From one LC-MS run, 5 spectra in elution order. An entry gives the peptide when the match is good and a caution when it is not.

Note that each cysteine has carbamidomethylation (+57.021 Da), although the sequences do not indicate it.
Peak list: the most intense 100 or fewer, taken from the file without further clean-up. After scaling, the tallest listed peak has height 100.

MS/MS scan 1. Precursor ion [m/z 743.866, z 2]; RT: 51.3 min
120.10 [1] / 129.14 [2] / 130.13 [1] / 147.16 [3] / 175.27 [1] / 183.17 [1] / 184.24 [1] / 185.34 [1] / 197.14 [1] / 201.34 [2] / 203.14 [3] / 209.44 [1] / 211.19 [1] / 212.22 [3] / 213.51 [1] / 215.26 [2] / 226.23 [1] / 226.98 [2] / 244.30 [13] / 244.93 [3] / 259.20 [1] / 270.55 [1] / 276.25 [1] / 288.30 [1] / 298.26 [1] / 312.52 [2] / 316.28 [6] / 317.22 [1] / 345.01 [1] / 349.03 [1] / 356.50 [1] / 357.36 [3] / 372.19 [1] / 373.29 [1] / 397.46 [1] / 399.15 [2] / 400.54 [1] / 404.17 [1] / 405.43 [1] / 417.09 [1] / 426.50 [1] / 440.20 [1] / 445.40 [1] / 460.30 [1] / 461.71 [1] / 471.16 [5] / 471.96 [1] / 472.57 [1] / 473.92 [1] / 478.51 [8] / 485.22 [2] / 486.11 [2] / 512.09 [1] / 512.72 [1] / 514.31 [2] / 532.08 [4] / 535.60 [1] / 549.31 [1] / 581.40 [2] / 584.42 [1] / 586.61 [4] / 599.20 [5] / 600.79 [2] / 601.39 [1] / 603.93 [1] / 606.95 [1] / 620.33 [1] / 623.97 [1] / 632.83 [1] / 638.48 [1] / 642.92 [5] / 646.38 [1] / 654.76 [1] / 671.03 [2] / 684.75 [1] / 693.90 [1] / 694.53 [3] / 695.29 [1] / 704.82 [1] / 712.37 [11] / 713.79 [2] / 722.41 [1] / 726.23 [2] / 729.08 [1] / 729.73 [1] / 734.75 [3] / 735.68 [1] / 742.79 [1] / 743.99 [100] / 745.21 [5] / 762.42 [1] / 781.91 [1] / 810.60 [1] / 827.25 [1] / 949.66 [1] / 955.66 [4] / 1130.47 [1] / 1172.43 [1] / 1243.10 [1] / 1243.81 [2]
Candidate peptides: {"SDITDPEEDKIPK": "almost certain, 99%"}
Modifications: none | Monoisotopic mass: 1485.7199 Da | Bond coverage: 6 of 12 | Organism: Mus musculus | Observed mass: 1485.717 Da | Order not shown by the fragments: S1-D2, T4-D5, P6-K10
Annotated peaks: 129.14 y1-18, 147.16 y1, 175.27 a2, 203.14 b2, 226.23 y2-18, 244.30 y2, 288.30 a3, 298.26 b3-18, 316.28 b3, 357.36 y3, 478.51 y8(2+), 514.31 b5-18, 586.61 y10(2+), 601.39 a6, 642.92 y11(2+), 671.03 b12(2+), 955.66 y8, 1130.47 b10, 1243.81 b11

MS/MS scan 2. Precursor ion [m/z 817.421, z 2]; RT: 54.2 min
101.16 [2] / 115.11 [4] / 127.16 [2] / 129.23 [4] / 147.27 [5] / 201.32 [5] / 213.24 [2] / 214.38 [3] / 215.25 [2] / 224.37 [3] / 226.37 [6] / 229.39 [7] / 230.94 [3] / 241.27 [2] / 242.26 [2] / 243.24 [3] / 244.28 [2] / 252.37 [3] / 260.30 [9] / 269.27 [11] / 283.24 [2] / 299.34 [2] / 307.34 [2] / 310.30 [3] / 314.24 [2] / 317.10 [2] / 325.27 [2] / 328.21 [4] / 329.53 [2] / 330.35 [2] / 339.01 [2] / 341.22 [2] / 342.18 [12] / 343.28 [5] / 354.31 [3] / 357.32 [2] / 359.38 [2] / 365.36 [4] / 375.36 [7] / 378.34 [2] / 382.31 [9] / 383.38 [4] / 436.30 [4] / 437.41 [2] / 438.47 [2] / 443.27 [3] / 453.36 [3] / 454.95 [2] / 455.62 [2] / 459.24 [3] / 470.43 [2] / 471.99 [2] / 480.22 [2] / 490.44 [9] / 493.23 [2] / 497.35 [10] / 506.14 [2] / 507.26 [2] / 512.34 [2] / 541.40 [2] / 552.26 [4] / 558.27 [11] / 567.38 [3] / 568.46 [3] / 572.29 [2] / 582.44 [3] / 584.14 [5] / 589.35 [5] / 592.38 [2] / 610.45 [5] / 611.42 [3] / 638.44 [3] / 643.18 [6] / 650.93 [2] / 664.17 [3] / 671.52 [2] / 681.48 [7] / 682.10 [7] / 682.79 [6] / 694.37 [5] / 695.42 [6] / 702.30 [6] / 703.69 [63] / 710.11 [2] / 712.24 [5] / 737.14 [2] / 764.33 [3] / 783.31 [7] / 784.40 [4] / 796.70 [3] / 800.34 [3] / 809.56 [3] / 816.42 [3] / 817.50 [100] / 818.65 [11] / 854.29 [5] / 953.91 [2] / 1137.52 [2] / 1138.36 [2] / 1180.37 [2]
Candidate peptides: {"LDPK(+43.01)IAVAAQNCYK": "highly likely, 90%"}
Modifications: carbamylation on K4 | Monoisotopic mass: 1632.8294 Da | Bond coverage: 10 of 13 | Organism: Mus musculus | Observed mass: 1632.827 Da | Order not shown by the fragments: L1-D2, P3-K4, Q10-N11
Annotated peaks: 129.23 y1-18, 147.27 y1, 201.32 a2, 229.39 b2, 310.30 y2, 470.43 y3, 480.22 b4-17, 497.35 b4, 567.38 y4-17, 582.44 a5, 592.38 b5-18, 610.45 b5, 681.48 b6, 694.37 y5-18, 695.42 y5-17, 703.69 y12(2+), 712.24 y5, 783.31 y6, 784.40 y6 isotope, 854.29 y7

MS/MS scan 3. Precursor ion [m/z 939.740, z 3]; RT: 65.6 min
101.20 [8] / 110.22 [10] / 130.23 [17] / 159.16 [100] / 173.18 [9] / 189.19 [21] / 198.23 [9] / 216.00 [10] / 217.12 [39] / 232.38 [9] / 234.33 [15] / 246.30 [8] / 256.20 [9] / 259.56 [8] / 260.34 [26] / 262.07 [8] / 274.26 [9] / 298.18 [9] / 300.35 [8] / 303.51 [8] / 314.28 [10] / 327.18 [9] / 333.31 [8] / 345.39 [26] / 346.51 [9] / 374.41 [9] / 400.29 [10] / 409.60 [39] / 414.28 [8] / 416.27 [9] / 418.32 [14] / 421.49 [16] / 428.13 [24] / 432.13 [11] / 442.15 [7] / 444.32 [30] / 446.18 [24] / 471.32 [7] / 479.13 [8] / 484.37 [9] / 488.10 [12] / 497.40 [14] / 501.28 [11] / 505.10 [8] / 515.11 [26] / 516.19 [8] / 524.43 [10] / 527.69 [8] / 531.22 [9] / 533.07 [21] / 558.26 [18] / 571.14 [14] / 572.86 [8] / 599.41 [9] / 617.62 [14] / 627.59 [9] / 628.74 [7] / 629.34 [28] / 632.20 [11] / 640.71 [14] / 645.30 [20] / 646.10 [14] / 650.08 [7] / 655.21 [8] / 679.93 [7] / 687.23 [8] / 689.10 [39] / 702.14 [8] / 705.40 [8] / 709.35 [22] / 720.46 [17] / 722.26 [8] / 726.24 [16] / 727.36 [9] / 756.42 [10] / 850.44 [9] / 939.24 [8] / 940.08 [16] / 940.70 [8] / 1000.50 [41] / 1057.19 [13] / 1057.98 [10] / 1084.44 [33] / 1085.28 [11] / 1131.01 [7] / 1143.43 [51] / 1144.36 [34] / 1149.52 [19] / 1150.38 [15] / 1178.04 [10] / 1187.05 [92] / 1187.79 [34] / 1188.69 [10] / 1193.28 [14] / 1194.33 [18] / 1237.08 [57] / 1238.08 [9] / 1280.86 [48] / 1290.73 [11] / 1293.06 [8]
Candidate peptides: {"SEQSSMSIEFGQ(+0.98)ESPEHSLAMDFSR": "about even, 55%", "SEQSSMSIEFGQESPEHSLAMDFSR picked at isotope +1": "less likely, 20%"}
Deamidation and a 13C precursor both add about 1 Da.
Observed mass: 2816.198 Da
Annotated peaks (top candidate): 110.22 imm. H, 189.19 a2, 217.12 b2, 345.39 b3, 409.60 y3, 414.28 b4-18, 501.28 b5-18, 524.43 y4, 679.93 y12-18(2+), 689.10 y12(2+), 720.46 b7-17, 850.44 b8, 1084.44 y19(2+), 1237.08 y22(2+)

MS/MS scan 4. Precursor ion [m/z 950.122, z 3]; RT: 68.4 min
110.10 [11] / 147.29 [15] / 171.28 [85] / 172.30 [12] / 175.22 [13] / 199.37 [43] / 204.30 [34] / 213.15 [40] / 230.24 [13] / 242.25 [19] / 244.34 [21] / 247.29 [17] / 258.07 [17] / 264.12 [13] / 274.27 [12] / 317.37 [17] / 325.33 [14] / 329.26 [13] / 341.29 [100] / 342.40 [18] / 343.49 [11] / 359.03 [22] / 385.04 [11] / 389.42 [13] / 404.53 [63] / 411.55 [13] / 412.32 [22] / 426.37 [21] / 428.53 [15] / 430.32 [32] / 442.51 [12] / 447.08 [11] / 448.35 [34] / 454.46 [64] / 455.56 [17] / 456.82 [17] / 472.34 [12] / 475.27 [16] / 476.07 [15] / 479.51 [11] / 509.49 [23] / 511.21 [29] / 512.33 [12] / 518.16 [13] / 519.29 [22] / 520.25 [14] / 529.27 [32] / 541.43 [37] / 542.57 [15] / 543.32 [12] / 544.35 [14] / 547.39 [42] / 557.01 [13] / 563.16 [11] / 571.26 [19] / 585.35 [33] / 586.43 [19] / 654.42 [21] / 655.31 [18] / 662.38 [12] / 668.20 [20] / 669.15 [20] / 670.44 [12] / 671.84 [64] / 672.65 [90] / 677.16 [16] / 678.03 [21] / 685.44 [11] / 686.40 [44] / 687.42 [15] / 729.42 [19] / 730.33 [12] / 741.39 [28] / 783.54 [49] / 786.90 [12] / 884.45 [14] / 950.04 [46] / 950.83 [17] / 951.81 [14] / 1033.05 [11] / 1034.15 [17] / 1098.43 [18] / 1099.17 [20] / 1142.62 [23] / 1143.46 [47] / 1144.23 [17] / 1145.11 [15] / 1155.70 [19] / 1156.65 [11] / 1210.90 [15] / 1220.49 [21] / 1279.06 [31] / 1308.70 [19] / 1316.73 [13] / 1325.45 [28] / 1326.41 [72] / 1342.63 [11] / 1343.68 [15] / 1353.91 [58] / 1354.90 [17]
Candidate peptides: {"SAAAAPAAEGEDAPVPPSSEKEPEMPGPR picked at isotope +3": "less likely, 30%", "ISCKASGYTFTDYNMHWVKQSHGK picked at isotope +3": "less likely, 5%"}
Different peptides fit this precursor.
Observed mass: 2847.344 Da (M+3 peak)
Annotated peaks (top candidate): 175.22 y1, 230.24 b3, 329.26 y3, 426.37 y4, 456.82 y8(2+), 585.35 y10(2+), 672.65 y12(2+), 686.40 y6, 687.42 y6 isotope, 783.54 y7, 1210.90 b25(2+), 1308.70 b15 or y26(2+), 1343.68 y12

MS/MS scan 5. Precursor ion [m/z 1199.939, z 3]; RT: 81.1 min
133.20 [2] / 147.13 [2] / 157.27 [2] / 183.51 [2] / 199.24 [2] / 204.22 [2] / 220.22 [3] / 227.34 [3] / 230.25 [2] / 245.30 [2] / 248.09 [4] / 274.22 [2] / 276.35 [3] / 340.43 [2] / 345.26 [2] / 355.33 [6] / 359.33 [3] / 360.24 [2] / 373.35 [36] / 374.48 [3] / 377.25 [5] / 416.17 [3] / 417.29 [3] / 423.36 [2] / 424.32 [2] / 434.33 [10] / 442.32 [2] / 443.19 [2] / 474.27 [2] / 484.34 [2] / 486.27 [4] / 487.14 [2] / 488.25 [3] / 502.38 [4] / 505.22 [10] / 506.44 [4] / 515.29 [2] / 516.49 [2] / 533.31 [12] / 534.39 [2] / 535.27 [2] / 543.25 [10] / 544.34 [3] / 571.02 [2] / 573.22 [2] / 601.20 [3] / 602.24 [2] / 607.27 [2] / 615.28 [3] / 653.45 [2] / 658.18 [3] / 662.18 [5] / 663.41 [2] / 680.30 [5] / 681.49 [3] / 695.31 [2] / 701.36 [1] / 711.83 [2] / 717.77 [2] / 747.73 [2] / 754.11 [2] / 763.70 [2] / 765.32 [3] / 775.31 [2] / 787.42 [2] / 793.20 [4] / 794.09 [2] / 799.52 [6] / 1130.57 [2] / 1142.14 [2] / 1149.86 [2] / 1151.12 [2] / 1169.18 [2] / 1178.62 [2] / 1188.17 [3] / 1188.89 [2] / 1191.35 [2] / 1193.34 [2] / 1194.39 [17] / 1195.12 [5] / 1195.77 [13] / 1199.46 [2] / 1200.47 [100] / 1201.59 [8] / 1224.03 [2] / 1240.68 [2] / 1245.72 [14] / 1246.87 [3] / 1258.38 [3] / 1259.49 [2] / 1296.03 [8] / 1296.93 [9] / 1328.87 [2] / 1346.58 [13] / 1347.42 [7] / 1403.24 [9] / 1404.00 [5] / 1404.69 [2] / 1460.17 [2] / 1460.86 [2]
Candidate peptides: {"CSEGVFLLTTTPRPVIVEPLEQ(+0.98)LDDEDGLPEK": "more likely than not, 70%", "CSEGVFLLTTTPRPVIVEPLEQLDDEDGLPEK picked at isotope +1": "less likely, 10%"}
Deamidation and a 13C precursor both add about 1 Da.
Observed mass: 3596.795 Da
Annotated peaks (top candidate): 133.20 a1, 147.13 y1, 220.22 a2, 230.25 b2-18, 248.09 b2, 276.35 y2, 355.33 y3-18, 359.33 b3-18, 373.35 y3, 374.48 y3 isotope, 377.25 b3, 434.33 b4, 486.27 y4, 505.22 a5, 515.29 b5-18, 533.31 b5, 534.39 b5 isotope, 543.25 y5, 544.34 y5 isotope, 680.30 b6, 681.49 b6 isotope, 787.42 y7, 1130.57 y10, 1194.39 precursor-18(3+), 1195.12 y21(2+), 1245.72 y22(2+), 1296.03 y23(2+), 1346.58 y24(2+), 1403.24 y25(2+)

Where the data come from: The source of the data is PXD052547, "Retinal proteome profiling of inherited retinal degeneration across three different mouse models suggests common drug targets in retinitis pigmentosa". Sample species: Mus musculus. The study profiles the retinal proteome of three inherited retinal degeneration mouse models (rd10, RhoP23H/WT and Rpe65 knockout) against age- and sex-matched wild-type mice to find shared disease pathways and drug targets in retinitis pigmentosa. Cohorts were raised at two institutions and measured in three facilities with data-dependent or data-independent acquisition. The runs here are P23H heterozygous retinas from one data-dependent acquisition cohort. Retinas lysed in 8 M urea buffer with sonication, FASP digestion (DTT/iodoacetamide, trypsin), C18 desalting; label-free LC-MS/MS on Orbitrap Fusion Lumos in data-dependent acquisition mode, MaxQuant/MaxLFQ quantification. Sample details: material: retina; genotype: RhoP23H/WT heterozygous; health: retinitis pigmentosa model (autosomal dominant). The proteins had been digested by trypsin. For these measurements the instrument was Orbitrap Fusion Lumos and fragmentation was done by HCD. Fragment masses are of low resolution, good to about 0.5 m/z.